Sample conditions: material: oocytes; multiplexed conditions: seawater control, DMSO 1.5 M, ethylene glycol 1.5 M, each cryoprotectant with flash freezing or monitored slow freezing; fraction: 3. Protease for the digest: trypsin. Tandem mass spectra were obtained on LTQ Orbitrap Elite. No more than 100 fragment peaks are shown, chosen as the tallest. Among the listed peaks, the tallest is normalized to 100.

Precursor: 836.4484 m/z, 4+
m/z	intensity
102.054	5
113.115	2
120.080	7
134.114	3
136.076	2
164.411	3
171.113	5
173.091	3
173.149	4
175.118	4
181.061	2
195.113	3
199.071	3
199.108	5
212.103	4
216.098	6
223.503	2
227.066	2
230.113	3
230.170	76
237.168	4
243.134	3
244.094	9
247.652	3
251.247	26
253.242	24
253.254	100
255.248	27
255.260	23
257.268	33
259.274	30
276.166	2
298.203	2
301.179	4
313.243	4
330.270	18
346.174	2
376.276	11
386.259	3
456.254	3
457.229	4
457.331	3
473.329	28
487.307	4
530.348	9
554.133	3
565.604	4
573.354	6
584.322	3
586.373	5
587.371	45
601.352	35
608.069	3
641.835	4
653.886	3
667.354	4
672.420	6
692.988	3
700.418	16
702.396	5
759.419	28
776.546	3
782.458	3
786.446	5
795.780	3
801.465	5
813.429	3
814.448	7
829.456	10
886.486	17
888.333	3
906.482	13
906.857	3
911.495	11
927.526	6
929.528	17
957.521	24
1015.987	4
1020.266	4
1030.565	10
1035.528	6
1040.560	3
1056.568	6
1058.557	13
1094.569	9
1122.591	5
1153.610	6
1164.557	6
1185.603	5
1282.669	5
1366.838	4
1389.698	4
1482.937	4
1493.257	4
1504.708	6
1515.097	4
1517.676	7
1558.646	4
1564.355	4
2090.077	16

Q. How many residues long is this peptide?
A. A total of 25 residues.

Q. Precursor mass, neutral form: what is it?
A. The neutral mass is 3341.764 Da, from (m/z − 1.00728) × 4.

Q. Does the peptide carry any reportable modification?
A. Yes, record a TMT 6/10/11-plex tag on K3, a TMT 6/10/11-plex tag on K13 and a TMT 6/10/11-plex tag on K25.

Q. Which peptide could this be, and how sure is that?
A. {"NEK(tmt)VEGATPPPTK(tmt)EEIEEFGDGGPK(tmt)": "near certain, 99%"}

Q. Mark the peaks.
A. y1 376.276, y2 473.329, y2^2 237.168, y3 530.348, y4 587.371, y5 702.396, y6 759.419, y7 906.482, y8 1035.528, y16^2 1094.569, b2 244.094, b3 601.352, b3^2 301.179, b4 700.418, b5 829.456, b6 886.486, b7 957.521, b8 1058.557, b2-NH3 227.066, b3-NH3 584.322, b8-H2O 1040.560, a2 216.098, a3 573.354, a4 672.420, a5 801.465, a7 929.528, a8 1030.565, int(GGP) 212.103, int(GAT) 230.113, int(EK(tmt)V) 586.373, int(PPTK(tmt)E) 782.458, int(PTK(tmt)EE) 814.448, immonium E 102.054, immonium F 120.080, tag ion 230.170

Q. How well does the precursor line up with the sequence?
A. From the calculated m/z, 836.4473, an error of +1.4 ppm follows.

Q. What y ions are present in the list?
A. y1, y2, y3, y4, y5, y6, y7, y8 and y16.

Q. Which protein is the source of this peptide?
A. Death-associated protein 1 (MGAL_10B084403, A0A8B6H151), residues 31 to 55.

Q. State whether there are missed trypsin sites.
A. missed=2; after K3 and K13.